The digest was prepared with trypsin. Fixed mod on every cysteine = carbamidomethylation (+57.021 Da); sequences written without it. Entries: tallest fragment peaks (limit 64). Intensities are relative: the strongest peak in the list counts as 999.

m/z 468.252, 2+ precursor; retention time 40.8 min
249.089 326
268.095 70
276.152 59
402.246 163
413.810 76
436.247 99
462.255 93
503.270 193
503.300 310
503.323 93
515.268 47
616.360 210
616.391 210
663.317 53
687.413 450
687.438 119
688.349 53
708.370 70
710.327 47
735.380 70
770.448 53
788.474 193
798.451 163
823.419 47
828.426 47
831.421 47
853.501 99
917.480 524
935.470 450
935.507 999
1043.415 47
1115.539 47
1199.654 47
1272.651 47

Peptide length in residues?
8 amino acid residues.

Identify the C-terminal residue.
R, arginine.

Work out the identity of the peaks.
402.246 = y3 +LNR; 503.300 = y4 +T; 687.413 = y6 +AL; 788.474 = y7 +T; 249.089 = b2 +M[Oxidation]T; 770.448 = y7-18

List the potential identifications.
* M[Oxidation]TALTLNR	very strong, 98%

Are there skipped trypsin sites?
None present.

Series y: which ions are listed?
y3, y4, y6 and y7.

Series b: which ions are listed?
b2.

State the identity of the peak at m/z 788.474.
The peak at m/z 788.474 belongs to y7, i.e. the last 7 residues (TALTLNR), charge 1+.